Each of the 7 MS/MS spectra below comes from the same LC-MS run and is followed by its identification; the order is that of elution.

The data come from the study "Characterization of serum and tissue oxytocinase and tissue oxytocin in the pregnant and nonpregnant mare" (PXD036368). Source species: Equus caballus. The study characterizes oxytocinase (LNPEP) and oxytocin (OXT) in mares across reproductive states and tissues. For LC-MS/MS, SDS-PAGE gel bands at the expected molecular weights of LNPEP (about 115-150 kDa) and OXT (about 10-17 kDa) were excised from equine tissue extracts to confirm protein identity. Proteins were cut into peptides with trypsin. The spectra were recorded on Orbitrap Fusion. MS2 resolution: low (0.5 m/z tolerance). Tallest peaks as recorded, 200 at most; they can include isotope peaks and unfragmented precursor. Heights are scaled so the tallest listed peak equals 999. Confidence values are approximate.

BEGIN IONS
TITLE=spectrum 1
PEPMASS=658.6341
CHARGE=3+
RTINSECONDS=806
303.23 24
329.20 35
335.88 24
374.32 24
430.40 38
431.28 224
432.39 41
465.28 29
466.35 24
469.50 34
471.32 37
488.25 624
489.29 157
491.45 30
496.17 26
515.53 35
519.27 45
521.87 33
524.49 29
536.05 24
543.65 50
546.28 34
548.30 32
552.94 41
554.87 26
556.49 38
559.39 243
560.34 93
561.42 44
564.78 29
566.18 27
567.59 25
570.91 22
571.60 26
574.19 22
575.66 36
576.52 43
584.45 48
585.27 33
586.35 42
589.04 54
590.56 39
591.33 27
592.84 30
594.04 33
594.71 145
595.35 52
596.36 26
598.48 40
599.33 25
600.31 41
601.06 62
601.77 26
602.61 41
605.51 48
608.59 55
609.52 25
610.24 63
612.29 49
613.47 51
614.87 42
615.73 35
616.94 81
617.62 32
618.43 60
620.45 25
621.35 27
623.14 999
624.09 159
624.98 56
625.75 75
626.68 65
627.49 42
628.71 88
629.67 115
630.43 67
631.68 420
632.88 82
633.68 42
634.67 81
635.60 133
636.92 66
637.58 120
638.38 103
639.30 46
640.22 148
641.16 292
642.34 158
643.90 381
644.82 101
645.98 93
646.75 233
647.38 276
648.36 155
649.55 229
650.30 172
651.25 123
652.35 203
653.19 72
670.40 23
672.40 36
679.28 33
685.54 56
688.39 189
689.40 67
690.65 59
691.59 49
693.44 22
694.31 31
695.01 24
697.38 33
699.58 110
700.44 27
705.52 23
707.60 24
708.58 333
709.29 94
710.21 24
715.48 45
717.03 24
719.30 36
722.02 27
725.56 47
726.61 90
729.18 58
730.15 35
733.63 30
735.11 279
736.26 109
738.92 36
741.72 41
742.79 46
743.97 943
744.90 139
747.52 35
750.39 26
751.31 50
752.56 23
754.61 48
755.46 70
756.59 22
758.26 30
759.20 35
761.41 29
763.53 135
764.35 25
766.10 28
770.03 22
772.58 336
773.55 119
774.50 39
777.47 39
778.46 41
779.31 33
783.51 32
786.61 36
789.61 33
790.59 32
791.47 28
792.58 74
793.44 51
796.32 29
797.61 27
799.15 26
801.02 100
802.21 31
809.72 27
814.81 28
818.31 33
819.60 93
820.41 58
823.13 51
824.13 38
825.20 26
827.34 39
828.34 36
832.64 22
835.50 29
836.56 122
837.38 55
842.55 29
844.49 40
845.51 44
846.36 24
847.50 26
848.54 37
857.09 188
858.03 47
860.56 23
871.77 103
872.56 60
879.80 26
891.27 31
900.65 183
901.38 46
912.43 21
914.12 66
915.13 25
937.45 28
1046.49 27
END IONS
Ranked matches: {"SSSPYFKDSESAEAGGAQR": "secure, 99%"}
Fragment matches:
ion	m/z
y2	303.23
y4	431.28
y5	488.25
y6	559.39
y7	688.39
y16^2	857.09
b8	912.43
b12^2	643.90
b13^2	708.58
b14^2	743.97
b15^2	772.58
b16^2	801.02
b17^2	836.56
b15-H2O^2	763.53
y17^2 or b18^2	900.65
y4+i	432.39
y5+i	489.29
y6+i	560.34
y7+i	689.40

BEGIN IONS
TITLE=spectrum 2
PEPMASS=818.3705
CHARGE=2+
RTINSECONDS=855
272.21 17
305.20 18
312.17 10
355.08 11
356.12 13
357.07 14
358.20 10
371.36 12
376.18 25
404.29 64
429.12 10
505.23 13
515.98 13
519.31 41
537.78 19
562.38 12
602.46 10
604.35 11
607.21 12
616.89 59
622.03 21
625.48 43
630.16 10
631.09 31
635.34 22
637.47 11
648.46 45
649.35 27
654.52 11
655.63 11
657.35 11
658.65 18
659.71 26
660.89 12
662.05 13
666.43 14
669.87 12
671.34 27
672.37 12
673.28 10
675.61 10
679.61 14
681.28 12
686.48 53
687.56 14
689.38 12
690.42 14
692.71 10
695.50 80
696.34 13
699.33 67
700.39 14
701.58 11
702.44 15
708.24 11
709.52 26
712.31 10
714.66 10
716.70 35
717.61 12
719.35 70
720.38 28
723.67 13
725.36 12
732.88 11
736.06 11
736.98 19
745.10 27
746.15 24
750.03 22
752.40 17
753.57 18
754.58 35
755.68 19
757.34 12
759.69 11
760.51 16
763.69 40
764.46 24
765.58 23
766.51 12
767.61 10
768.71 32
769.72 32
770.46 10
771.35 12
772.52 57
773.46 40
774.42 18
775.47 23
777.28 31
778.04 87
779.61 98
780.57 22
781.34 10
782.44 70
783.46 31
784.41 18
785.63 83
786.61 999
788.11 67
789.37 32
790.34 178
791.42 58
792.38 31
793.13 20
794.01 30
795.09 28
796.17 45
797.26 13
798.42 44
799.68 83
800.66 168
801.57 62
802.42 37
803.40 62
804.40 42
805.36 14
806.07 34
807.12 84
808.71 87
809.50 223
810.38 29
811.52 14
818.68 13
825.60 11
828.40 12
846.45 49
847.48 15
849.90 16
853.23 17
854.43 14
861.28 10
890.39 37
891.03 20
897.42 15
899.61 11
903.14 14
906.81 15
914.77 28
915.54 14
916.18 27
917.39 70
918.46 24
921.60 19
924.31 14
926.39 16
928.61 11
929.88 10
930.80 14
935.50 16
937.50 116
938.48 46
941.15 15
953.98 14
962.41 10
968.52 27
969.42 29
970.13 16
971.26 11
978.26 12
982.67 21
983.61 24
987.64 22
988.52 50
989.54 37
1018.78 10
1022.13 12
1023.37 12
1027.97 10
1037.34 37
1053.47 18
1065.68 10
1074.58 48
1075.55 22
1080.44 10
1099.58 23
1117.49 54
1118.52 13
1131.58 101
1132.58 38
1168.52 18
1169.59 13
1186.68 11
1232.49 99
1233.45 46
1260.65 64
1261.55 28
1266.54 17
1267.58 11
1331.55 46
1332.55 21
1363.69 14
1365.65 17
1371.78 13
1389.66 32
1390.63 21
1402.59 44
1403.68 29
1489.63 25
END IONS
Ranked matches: {"M[Oxidation]VEEGHFAAEDVASK": "secure, 99%"}
Fragment matches:
ion	m/z
y4	404.29
y5	519.31
y6	648.46
y7	719.35
y8	790.34
y9	937.50
y10	1074.58
y11	1131.58
y12	1260.65
y13	1389.66
y13^2	695.50
b3	376.18
b6	699.33
b7	846.45
b8	917.39
b9	988.52
b10	1117.49
b11	1232.49
b12	1331.55
b13	1402.59
b14	1489.63
a6	671.34
p-H2O^2	809.50
b6+i	700.39
y7+i	720.38
y8+i	791.42
b7+i	847.48
b8+i	918.46
y9+i	938.48
b9+i	989.54
y10+i	1075.55
b10+i	1118.52
y11+i	1132.58
b11+i	1233.45
y12+i	1261.55
b12+i	1332.55
y13+i	1390.63
b13+i	1403.68

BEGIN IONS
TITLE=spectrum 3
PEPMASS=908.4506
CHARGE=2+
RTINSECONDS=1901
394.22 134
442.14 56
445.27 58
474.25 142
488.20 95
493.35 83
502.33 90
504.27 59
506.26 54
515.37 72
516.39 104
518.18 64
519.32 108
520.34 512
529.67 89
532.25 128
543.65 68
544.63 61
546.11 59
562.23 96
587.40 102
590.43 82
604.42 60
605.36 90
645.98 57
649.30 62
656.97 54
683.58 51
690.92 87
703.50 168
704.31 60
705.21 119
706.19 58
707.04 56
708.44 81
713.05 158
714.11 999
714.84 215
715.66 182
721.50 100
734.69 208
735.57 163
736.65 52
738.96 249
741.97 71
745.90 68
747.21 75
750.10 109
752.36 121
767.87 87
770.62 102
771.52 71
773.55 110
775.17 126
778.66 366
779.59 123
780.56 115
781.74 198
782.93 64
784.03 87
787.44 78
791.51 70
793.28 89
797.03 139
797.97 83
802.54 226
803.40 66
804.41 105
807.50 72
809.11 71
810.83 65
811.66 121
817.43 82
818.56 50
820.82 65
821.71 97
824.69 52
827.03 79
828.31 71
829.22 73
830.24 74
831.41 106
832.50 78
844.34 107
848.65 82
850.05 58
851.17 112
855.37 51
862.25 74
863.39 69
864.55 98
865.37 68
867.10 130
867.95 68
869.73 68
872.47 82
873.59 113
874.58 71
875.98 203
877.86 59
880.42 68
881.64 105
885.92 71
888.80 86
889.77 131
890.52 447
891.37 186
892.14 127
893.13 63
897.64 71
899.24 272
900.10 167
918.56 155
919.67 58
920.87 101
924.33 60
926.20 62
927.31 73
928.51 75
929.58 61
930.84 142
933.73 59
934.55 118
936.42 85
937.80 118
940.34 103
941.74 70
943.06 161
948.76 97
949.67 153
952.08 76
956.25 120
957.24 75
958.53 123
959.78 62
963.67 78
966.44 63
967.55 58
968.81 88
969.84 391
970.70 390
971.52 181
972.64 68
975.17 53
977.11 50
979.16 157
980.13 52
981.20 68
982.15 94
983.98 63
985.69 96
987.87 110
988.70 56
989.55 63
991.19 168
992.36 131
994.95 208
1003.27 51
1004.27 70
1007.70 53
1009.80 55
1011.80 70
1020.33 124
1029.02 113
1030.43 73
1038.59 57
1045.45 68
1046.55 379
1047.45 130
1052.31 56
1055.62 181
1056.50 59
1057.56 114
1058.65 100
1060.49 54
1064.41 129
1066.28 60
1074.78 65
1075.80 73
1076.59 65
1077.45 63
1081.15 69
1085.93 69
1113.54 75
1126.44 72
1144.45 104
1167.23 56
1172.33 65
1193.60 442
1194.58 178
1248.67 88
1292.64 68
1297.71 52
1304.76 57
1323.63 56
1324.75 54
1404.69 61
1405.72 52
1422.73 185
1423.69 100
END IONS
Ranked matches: {"YSATTVFGANTPIVSC[Carbamidomethyl]K": "secure, 99%"}
Fragment matches:
ion	m/z
y3	394.22
y4	493.35
y6	703.50
y7	804.41
y8	918.56
y9	989.55
y10	1046.55
y11	1193.60
y12	1292.64
b11	1113.54
b13	1323.63
b14	1422.73
b5-H2O	506.26
b6-H2O	605.36
b7-H2O	752.36
b9-H2O	880.42
b14-H2O	1404.69
y6+i	704.31
y8+i	919.67
y10+i	1047.45
y11+i	1194.58
b13+i	1324.75
b14+i	1423.69

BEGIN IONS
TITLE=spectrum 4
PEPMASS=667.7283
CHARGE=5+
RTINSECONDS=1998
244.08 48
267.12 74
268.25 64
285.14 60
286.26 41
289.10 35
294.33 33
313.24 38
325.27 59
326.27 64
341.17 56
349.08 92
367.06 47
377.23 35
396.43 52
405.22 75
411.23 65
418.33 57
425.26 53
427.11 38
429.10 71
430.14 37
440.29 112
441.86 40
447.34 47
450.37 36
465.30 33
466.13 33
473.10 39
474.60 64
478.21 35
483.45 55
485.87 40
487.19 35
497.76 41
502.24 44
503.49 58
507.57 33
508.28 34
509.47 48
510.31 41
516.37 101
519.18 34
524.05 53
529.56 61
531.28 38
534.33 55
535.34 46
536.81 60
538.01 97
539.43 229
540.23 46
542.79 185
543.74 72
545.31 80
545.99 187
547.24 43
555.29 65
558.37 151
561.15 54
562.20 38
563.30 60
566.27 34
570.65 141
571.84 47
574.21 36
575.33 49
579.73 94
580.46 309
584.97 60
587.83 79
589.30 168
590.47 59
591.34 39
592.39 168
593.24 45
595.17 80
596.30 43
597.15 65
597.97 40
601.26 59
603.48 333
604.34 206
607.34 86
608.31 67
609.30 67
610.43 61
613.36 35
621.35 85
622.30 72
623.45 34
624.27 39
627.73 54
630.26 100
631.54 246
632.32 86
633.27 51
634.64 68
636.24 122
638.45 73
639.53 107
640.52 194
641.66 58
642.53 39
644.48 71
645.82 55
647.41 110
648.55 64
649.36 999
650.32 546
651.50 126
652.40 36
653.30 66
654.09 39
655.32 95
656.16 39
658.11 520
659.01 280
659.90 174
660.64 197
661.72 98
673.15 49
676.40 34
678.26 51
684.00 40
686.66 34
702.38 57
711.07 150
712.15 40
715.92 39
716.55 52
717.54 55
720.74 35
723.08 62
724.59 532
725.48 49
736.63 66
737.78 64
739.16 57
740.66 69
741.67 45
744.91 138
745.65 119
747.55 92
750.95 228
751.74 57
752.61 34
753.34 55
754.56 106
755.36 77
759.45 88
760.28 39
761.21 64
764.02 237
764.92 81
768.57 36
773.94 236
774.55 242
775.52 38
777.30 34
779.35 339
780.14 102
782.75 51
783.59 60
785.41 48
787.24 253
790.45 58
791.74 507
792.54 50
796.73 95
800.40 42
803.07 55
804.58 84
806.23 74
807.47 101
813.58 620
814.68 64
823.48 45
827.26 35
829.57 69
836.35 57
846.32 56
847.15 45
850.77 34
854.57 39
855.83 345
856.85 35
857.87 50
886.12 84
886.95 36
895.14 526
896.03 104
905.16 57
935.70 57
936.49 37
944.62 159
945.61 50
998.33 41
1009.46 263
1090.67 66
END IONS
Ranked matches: {"TAADHHTITHPGTGEVYVELQELVM[Oxidation]DGKNR": "probable, 90%"}
Fragment matches:
ion	m/z
y5	589.30
y9^2	539.43
y10^2	603.48
y12^2	724.59
y13^2	773.94
y14^2	855.83
y20^3	750.95
b15^2	764.02
b16^2	813.58
b17^2	895.14
b18^2	944.62
b16-H2O^2	804.58
b17-H2O^2	886.12
y21^3 or b22^3	796.73
y5+i	590.47

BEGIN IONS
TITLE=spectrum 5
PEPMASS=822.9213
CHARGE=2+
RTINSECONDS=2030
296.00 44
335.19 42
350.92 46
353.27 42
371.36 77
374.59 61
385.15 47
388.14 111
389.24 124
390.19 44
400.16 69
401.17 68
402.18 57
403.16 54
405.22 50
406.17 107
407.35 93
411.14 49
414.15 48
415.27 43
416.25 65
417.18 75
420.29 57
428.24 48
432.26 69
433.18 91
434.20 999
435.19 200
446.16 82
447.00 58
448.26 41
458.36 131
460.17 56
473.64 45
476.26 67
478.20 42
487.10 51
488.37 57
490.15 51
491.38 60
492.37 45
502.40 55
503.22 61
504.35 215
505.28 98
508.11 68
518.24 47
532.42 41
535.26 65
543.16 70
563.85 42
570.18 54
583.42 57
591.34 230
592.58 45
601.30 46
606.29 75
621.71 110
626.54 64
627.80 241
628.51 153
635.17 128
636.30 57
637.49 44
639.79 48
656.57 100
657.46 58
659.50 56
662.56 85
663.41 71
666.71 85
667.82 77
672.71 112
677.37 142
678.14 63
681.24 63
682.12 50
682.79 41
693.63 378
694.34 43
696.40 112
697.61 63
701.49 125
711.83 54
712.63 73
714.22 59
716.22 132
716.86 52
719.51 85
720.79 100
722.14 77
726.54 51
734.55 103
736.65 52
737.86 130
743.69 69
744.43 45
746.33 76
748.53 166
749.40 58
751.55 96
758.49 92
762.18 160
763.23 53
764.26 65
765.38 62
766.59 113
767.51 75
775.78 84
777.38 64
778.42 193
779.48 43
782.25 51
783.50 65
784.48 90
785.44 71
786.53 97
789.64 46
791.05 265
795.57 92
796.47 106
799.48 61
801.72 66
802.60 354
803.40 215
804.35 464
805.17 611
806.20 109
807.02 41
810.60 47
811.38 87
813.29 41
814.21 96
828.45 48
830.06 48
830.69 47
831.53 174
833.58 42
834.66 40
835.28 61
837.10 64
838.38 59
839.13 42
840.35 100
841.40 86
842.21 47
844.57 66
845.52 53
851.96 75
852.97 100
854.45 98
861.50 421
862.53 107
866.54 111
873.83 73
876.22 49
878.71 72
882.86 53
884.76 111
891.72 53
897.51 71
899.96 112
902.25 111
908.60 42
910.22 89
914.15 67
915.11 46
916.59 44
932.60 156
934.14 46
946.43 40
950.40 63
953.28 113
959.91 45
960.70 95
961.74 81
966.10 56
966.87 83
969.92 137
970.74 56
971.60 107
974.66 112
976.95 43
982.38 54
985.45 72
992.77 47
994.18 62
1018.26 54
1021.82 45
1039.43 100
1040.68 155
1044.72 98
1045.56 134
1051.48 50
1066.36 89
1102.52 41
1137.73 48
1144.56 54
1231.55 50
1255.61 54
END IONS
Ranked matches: {"TPSQEQLLAAAM[Oxidation]AAAR": "probable, 90%"}
Fragment matches:
ion	m/z
y4	388.14
y5	535.26
y6	606.29
y7	677.37
y8	748.53
y9	861.50
y10	974.66
b4	414.15
b7	784.48
b8	897.51
b10	1039.43
p-H2O^2	814.21
y8+i	749.40
y9+i	862.53

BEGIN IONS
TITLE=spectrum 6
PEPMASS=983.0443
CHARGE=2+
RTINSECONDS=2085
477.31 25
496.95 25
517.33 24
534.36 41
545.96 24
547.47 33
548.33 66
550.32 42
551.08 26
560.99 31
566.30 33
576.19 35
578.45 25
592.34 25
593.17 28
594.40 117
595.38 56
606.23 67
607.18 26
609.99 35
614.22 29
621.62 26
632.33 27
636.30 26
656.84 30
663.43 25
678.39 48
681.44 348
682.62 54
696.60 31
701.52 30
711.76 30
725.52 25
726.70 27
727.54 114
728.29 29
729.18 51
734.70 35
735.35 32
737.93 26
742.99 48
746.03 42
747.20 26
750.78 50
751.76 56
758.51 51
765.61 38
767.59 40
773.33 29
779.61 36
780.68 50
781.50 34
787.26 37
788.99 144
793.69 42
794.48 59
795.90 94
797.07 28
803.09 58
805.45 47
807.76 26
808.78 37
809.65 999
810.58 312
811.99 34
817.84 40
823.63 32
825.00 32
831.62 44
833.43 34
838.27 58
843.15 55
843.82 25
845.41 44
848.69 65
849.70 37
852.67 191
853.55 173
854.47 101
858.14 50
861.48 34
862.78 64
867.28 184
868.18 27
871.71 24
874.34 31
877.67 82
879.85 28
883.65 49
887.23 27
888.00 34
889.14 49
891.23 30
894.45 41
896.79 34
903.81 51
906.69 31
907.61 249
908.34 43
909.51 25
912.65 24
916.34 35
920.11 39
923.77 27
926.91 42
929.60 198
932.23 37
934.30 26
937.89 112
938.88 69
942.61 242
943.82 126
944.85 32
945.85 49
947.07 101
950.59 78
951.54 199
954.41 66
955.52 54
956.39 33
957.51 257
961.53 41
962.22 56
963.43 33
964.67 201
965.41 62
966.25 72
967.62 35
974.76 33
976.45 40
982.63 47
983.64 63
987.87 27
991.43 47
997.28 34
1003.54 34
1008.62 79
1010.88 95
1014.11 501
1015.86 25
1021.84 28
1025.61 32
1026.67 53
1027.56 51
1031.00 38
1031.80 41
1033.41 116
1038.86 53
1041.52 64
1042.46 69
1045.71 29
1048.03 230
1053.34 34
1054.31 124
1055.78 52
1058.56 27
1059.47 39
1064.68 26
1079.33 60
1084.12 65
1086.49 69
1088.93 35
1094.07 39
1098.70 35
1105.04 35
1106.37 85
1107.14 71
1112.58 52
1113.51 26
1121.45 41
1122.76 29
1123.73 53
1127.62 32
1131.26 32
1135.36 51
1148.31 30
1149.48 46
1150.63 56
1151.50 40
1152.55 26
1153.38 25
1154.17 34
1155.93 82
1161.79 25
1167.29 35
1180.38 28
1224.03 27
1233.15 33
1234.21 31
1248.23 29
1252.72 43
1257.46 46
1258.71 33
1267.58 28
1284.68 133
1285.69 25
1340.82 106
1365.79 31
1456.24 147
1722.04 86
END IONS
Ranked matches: {"VYLSHNQLSEIPLNLPK": "probable, 90%"}
Fragment matches:
ion	m/z
y6	681.44
y7	794.48
y10	1123.73
y12	1365.79
b9	1042.46
b11	1284.68
b15	1722.04
y14^2 or b14-H2O^2	795.90
y6+i	682.62
b11+i	1285.69

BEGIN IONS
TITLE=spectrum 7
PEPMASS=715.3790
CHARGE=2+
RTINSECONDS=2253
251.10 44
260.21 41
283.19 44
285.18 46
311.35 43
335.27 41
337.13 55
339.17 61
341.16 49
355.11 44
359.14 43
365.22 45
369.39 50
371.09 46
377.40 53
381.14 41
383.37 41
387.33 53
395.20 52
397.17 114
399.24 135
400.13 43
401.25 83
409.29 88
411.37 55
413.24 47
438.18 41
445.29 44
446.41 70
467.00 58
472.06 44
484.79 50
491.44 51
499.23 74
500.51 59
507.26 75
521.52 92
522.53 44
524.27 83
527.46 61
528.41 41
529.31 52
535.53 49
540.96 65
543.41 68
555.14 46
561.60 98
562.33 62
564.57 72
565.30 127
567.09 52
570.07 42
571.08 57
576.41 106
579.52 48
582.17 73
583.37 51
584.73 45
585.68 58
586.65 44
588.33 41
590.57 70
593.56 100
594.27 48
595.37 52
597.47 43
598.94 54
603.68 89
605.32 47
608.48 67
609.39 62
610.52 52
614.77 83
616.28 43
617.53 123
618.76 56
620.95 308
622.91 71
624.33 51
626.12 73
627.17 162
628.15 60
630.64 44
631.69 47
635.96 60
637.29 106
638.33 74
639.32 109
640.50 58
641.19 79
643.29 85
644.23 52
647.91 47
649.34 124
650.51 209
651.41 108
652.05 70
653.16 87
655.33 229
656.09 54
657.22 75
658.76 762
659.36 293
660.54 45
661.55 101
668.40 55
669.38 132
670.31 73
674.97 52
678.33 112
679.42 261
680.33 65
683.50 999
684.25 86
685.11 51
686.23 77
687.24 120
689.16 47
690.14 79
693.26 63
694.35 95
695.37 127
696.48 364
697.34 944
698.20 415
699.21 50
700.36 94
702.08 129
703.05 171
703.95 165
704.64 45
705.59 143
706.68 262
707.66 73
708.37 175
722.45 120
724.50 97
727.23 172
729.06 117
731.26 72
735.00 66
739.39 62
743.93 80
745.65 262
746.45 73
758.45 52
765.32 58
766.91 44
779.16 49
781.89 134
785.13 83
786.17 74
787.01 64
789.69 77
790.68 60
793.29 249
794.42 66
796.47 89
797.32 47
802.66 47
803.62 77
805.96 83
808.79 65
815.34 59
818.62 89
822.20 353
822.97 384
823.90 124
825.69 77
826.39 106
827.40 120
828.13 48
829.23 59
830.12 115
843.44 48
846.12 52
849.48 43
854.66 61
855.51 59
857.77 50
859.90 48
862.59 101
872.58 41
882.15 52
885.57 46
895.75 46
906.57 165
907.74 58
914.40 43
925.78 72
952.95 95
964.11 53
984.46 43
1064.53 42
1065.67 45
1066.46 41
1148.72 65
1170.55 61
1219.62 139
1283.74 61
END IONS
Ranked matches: {"IPANQLAEM[Oxidation]WLK": "secure, 99%"}
Fragment matches:
ion	m/z
y2	260.21
y3	446.41
y5	722.45
y6	793.29
y6^2	397.17
y7	906.57
y10	1219.62
y11^2	658.76
b5	524.27
b6	637.29
b7	708.37
b9	984.46
b10	1170.55
b5-NH3	507.26
p-H2O^2	706.68
y6+i	794.42
y7+i	907.74